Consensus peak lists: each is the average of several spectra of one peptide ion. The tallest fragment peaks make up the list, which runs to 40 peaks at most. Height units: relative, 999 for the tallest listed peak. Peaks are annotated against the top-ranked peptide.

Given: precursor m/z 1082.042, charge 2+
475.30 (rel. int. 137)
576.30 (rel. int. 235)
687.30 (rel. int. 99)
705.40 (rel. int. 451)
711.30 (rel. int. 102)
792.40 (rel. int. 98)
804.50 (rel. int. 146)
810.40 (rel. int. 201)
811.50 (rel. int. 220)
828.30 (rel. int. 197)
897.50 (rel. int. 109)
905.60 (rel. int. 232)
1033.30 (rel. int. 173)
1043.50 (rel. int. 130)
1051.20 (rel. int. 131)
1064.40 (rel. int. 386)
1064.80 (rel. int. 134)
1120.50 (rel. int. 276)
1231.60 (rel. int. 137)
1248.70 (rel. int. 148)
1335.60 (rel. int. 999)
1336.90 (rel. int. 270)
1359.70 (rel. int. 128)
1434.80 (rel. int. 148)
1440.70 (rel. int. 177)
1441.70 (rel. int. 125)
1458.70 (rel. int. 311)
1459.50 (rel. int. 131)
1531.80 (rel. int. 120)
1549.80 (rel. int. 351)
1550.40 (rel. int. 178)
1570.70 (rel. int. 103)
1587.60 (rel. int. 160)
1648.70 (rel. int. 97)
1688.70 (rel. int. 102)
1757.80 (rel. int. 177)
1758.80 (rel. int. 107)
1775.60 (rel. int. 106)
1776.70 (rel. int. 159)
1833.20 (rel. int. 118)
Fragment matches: y5 = 475.30; y6 +T = 576.30; y7 +E = 705.40; y8 +V = 804.50; y9 +T = 905.60; y11 +SQ = 1120.50; y12 +Q = 1248.70; y13 +S = 1335.60; y14 +V = 1434.80; y15 +D = 1549.80; y16 +V = 1648.70; b8 = 828.30; b10 +SQ = 1043.50; b13 +SQT = 1359.70; b14 +V = 1458.70; b15 +E = 1587.60; b16 +T = 1688.70; y7-H2O = 687.30; y12-NH3 = 1231.60; y15-H2O = 1531.80; b7-H2O = 711.30; b8-H2O = 810.40; b8-NH3 = 811.50; b9-H2O = 897.50; b14-H2O = 1440.70; b15-NH3 = 1570.70; b17-H2O = 1757.80; b14 13C = 1459.50; b17-H2O 13C = 1758.80
ID: VVNTTVDVSQSQTVETSGPSK
Posterior probability: 99%
Also possible: nothing close
Formula: C89H151N25O37 | Theoretical neutral mass: 2162.0703 Da | Share of listed intensity explained: 76% | Bond coverage: 11 of 20

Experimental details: Taxonomy: Schizosaccharomyces pombe. The spectra were recorded with CID fragmentation. Expect fragment mass errors of up to 0.5 m/z.